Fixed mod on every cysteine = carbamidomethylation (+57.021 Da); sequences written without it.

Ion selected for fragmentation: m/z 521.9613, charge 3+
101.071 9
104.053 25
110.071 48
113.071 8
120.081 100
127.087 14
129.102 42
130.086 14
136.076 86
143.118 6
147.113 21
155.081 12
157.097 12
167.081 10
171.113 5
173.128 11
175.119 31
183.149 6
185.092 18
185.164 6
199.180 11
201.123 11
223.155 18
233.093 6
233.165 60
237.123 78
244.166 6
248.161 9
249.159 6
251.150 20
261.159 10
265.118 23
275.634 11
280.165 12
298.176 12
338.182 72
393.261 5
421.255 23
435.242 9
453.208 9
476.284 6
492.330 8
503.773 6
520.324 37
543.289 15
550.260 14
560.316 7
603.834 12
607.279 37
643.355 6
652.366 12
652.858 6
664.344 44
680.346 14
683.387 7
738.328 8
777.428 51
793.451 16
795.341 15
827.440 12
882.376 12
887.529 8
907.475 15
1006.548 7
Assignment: FLPSLVNLHSAHTK
Probability correct: 0.99
Modified residues: none
Molecular formula: C72H114N20O19
Precursor error: +3.3 ppm
Intensity explained: 34%
Bonds covered: 9 of 13
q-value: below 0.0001
Protein: KICSTOR subunit 2 (KICS2, Q96MD2)
Residues: 209-222
Taxon: Homo sapiens
Neutral mass: 1562.862 Da
Stretches of unproven order: F1-L2, N7-L8, S10-H12
Marked peaks: y1 at 147.113; y2 at 248.161; y5 at 543.289; y6 at 680.346; y8 at 907.475; y9 at 1006.548; y9++ at 503.773; y10++ at 560.316; y11++ at 603.834; y12++ at 652.366; y12+++ at 435.242; b2 at 261.159; y1-H2O at 129.102; y1-NH3 at 130.086; y12-H2O++ at 643.355; a2 at 233.165; internal-LPS-H2O at 280.165; internal-LPS at 298.176; immonium H at 110.071; immonium F at 120.081
Probable co-eluting peptide: HIGLVYSGMGPDYR, 3+, precursor 522.26. Ions: y1 at 175.119; b2 at 251.150; y2 at 338.182; b4 at 421.255; y3 at 453.208; b5 at 520.324; y4 at 550.260; y5 at 607.279; b6 at 683.387; y6 at 738.328; y7 at 795.341; b8 at 827.440; y8 at 882.376

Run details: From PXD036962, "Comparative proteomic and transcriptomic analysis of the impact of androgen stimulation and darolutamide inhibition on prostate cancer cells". Organism(s): Homo sapiens. Sample details: strain: VCaP; material: prostate cancer cell line. Protease used: trypsin. Measured on Q Exactive Plus (HCD).